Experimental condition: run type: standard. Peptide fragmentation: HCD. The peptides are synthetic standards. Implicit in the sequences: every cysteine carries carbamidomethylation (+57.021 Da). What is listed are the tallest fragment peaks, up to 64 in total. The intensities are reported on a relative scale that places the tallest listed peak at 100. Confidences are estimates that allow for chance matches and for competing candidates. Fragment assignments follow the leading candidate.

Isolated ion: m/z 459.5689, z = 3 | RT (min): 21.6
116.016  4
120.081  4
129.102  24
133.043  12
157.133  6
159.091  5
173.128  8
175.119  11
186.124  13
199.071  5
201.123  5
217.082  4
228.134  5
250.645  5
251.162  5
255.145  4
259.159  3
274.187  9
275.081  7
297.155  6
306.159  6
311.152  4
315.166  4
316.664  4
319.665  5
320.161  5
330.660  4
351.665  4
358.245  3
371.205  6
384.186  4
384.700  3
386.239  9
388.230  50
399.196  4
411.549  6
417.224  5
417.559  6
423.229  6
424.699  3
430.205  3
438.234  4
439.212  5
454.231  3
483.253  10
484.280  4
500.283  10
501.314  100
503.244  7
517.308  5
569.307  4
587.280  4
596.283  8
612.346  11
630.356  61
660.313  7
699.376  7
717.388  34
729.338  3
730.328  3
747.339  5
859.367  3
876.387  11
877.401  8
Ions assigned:
501.314 → y4
630.356 → y5
388.230 → y3
717.388 → y6
186.124 → b2
133.043 → imm C(cam)
876.387 → b8
175.119 → y1
612.346 → y5-18
500.283 → b5
483.253 → b5-17
274.187 → y2
386.239 → b4
173.128 → int. SI-28
275.081 → int. NC
699.376 → y6-18
660.313 → b6
371.205 → y3-17
297.155 → int. SIN-18
439.212 → y7^2
747.339 → b7
228.134 → int. IN
251.162 → y4^2
201.123 → int. SI
199.071 → int. SE-18
250.645 → b5^2
330.660 → b6^2
217.082 → int. SE
315.166 → int. SIN
255.145 → b3-18
430.205 → y7-18^2
859.367 → b8-17
729.338 → b7-18
358.245 → a4
First choice: GKSINCSELNVR - confident, 98%
PTMs: only the fixed ones
Formula: C55H97N19O20S
Calculated mass: 1375.6878 Da
Precursor mass error: -2.1 ppm
Explained intensity: 73%
Cleavages seen: 9 of 11